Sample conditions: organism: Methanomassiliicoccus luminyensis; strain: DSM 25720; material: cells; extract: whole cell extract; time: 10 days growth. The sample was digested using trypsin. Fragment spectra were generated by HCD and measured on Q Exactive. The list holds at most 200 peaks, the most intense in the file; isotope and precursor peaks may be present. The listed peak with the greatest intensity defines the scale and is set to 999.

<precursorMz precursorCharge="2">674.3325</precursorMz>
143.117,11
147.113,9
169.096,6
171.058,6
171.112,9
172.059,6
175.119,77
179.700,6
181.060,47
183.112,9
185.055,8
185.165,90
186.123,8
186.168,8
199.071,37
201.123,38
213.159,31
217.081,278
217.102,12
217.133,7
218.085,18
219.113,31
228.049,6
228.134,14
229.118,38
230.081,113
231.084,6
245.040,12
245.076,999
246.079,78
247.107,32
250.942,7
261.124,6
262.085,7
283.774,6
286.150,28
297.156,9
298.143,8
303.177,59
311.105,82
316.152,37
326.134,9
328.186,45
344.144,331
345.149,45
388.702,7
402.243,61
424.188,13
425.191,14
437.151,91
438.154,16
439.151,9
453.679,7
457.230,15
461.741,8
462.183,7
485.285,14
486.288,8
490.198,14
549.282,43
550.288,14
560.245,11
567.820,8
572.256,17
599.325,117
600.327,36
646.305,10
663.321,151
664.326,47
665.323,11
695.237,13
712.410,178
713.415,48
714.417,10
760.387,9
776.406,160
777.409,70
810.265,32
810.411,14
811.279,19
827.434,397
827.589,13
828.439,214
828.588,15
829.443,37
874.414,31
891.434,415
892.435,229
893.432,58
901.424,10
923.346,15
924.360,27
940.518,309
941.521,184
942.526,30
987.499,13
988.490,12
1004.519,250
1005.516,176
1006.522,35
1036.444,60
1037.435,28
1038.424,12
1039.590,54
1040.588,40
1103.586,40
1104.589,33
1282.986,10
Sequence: DEVLDLNM(+15.99)VQR
ID confidence: 35%
Could also be: DEVLDINM(+15.99)VQR (30%); DEVIDLNM(+15.99)VQR (30%)
Precursor neutral mass: 1346.650 Da
Annotated peaks under the best match: 175.119 y(1), 185.165 internal VL-CO, 186.168 internal VL-CO M+1, 201.123 internal EV-CO, 213.159 internal VL, 217.081 a(2), 218.085 a(2) M+1, 228.134 internal LN, 229.118 internal EV, 245.076 b(2), 246.079 b(2) M+1, 262.085 internal NM(+15.99), 286.150 y(2)-NH3, 303.177 y(2), 316.152 a(3), 326.134 b(3)-H2O, 328.186 internal VLD, 344.144 b(3), 345.149 b(3) M+1, 402.243 y(3), 457.230 b(4), 485.285 y(4)-CH4SO, 486.288 y(4)-CH4SO M+1, 490.198 internal DLNM(+15.99), 549.282 y(4), 550.288 y(4) M+1, 572.256 b(5), 599.325 y(5)-CH4SO, 600.327 y(5)-CH4SO M+1, 663.321 y(5), 664.326 y(5) M+1, 665.323 y(5) M+2, 712.410 y(6)-CH4SO, 713.415 y(6)-CH4SO M+1, 714.417 y(6)-CH4SO M+2, 776.406 y(6), 777.409 y(6) M+1, 827.434 y(7)-CH4SO, 828.439 y(7)-CH4SO M+1, 829.443 y(7)-CH4SO M+2, 874.414 y(7)-NH3, 891.434 y(7), 892.435 y(7) M+1, 893.432 y(7) M+2, 940.518 y(8)-CH4SO, 941.521 y(8)-CH4SO M+1, 942.526 y(8)-CH4SO M+2, 987.499 y(8)-NH3, 1004.519 y(8), 1005.516 y(8) M+1, 1006.522 y(8) M+2, 1039.590 y(9)-CH4SO, 1040.588 y(9)-CH4SO M+1, 1103.586 y(9), 1104.589 y(9) M+1